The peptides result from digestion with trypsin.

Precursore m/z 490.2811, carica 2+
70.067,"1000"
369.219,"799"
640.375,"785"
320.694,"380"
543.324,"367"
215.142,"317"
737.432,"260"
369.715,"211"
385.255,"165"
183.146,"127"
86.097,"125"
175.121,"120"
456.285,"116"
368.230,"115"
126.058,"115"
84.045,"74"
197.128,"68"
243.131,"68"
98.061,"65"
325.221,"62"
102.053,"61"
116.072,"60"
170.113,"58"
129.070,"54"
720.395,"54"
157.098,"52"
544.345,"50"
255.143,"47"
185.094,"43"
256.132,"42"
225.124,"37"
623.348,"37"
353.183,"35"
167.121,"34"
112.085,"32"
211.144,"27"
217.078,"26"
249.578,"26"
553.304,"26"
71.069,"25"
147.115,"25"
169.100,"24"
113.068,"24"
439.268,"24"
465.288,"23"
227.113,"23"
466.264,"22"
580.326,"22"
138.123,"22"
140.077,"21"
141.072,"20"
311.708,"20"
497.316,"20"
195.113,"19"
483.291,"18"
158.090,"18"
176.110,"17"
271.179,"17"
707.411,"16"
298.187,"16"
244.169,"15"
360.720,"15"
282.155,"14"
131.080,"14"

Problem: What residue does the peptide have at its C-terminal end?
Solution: Arginine, written R.

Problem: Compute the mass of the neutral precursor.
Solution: 978.548 Da. Working: subtract the proton mass 1.00728 from the m/z, then multiply by 2.

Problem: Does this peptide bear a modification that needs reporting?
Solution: No, none to report.

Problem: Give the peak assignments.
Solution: 175.121 -> y(1) +R, 385.255 -> y(3) +PL, 456.285 -> y(4) +A, 543.324 -> y(5) +S, 640.375 -> y(6) +P, 320.694 -> y(6)^2+, 737.432 -> y(7) +P, 369.219 -> y(7)^2+, 243.131 -> b(2) +EI, 158.090 -> y(1)-17, 271.179 -> y(2)-17, 368.230 -> y(3)-17, 439.268 -> y(4)-17, 623.348 -> y(6)-17, 720.395 -> y(7)-17, 225.124 -> b(2)-18, 102.053 -> a(1), 215.142 -> a(2), 157.098 -> internal PS-28, 167.121 -> internal PP-28, 169.100 -> internal AP, 183.146 -> internal IP-28, 185.094 -> internal PS, 195.113 -> internal PP, 211.144 -> internal IP, 256.132 -> internal PSA, 353.183 -> internal PPSA, 466.264 -> internal PSAPL, 70.067 -> imm P, 84.045 -> imm E-18, 86.097 -> imm L/I, 112.085 -> imm R-17, 71.069 -> imm P iso1, 369.715 -> y(7)^2+ iso1

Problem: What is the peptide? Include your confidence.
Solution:
- EIPPSAPLR (0.99)

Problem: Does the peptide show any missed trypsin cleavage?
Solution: No site was missed.